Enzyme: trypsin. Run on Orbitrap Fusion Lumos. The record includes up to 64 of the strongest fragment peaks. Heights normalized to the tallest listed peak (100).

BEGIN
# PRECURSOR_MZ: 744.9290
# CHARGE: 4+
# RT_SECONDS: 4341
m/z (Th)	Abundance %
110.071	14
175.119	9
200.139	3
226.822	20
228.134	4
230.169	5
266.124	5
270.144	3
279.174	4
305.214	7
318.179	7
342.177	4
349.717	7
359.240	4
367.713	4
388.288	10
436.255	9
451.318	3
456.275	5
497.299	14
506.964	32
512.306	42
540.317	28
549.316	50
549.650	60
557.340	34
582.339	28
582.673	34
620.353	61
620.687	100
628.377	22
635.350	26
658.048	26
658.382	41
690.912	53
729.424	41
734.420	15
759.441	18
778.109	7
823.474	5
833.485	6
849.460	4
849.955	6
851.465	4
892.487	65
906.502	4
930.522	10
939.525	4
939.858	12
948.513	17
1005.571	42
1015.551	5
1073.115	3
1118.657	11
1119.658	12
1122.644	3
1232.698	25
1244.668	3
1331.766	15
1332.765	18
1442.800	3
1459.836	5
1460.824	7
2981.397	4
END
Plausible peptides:
1) [TMTpro]-MAQVVDK[TMTpro]HQVNILYTAPTAIR (prob. 0.99)
Modified residues: a TMTpro tag on the N-terminus and a TMTpro tag on K7
Monoisotopic mass: 2975.6876 Da
Mass error: -0.2 ppm
Explained intensity: 80%
Backbone bonds with an ion: 17 of 20
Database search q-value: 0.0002
Peak annotations:
mz,ion
110.071,imm(H)
175.119,y1
200.139,internal QV-CO
228.134,internal QV
266.124,internal HQ
270.144,internal TAP
279.174,y5^2
305.214,whole tag
342.177,internal QVN
359.240,y3
436.255,b1
540.317,y5-NH3
549.316,b9^3
549.650,b9^3 isotope
557.340,y5
582.339,b10^3
582.673,b10^3 isotope
620.353,b11^3
620.687,b11^3 isotope
628.377,y6
635.350,b3
658.048,b12^3
658.382,b12^3 isotope
690.912,b7^2
729.424,y7
734.420,b4
759.441,b8^2
823.474,b9^2
833.485,b5
892.487,y8
948.513,b6
1005.571,y9
1118.657,y10
1119.658,y10 isotope
1232.698,y11
1331.766,y12
1332.765,y12 isotope
1442.800,y13-NH3
1459.836,y13